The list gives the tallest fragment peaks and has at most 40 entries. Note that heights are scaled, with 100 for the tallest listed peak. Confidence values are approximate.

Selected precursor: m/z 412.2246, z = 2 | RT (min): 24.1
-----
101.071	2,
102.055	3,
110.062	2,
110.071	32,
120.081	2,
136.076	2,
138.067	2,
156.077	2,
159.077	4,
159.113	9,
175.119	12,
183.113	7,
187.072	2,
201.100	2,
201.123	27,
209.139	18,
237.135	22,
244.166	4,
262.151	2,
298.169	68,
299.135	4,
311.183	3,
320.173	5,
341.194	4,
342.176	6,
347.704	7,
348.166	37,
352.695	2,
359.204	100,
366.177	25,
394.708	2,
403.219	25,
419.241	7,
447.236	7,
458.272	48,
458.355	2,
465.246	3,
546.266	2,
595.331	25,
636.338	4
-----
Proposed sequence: EVHVPSR 0.99
Chemical formula: C35H58N12O11 | Precursor mass error: -0.2 ppm | Share of listed intensity explained: 87% | Cleavages seen: 6 of 6 | Measured neutral mass: 822.435 Da | Termini: one end was not made by the enzyme | Order not shown by the fragments: none
Peak identities: y3 359.204 | y5²⁺ 298.169 | y4 458.272 | b3-H2O 348.166 | imm H 110.071 | a2 201.123 | y5 595.331 | b3 366.177 | precursor-H2O²⁺ 403.219 | internal VH 237.135 | internal VH-CO 209.139 | y1 175.119 | b4-H2O 447.236 | y6²⁺ 347.704 | y3-NH3 342.176 | y3-H2O 341.194 | b4 465.246 | a1 102.055 | y2 262.151

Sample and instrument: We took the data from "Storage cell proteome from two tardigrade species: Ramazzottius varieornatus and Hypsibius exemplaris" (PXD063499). The study's record names Ramazzottius varieornatus and Hypsibius exemplaris. Sample details: material: storage cells; treatment: starved 48 h. Cleavage enzyme: trypsin. Instrument used: Orbitrap Exploris 480. Fragmentation used: HCD.